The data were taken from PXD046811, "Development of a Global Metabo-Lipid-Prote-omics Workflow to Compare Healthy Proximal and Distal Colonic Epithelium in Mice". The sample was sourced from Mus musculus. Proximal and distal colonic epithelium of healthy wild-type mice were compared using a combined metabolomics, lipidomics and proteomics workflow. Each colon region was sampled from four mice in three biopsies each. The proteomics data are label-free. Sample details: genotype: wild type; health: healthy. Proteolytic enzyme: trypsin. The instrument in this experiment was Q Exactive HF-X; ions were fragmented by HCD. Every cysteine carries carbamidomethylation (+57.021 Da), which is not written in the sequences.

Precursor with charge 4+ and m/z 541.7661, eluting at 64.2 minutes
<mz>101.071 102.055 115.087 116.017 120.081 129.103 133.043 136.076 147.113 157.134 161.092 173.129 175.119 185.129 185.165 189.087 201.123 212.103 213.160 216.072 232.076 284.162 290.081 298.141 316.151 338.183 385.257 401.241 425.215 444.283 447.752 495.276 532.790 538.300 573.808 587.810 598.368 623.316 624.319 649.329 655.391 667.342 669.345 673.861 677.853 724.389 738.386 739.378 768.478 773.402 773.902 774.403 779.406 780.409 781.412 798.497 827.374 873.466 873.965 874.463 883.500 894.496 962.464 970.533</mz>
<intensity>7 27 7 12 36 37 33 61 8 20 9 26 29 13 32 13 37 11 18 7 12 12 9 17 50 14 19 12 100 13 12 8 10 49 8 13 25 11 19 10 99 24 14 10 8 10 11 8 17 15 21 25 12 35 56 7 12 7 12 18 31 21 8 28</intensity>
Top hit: LVKEDKDAQFYCELSYR
Probability: 99%
Modifications: only the fixed ones | Formula: C96H146N24O31S | Calculated mass: 2163.0307 Da | Error: +2.1 ppm | Bonds covered: 8 of 16 | Protein match: Cell surface glycoprotein MUC18 (Mcam, Q8R2Y2) | Position in protein: 214-230 | Observed mass: 2163.035 Da
Assignments:
- imm(Q), 101.071
- imm(E), 102.055
- imm(F), 120.081
- imm(C(cam)), 133.043
- imm(Y), 136.076
- y1, 175.119
- a2, 185.165
- b2, 213.160
- b5-H2O++, 284.162
- y2, 338.183
- y3, 425.215
- y4, 538.300
- b10++, 587.810
- y5-H2O, 649.329
- y5, 667.342
- b11++, 669.345
- y6, 827.374
Likely interfering peptide: ISDLGGGVPLR [z=2] - b2 201.123, b3 316.151, y3 385.257, y6 598.368, y7 655.391, y8 768.478, y9 883.500, y10 970.533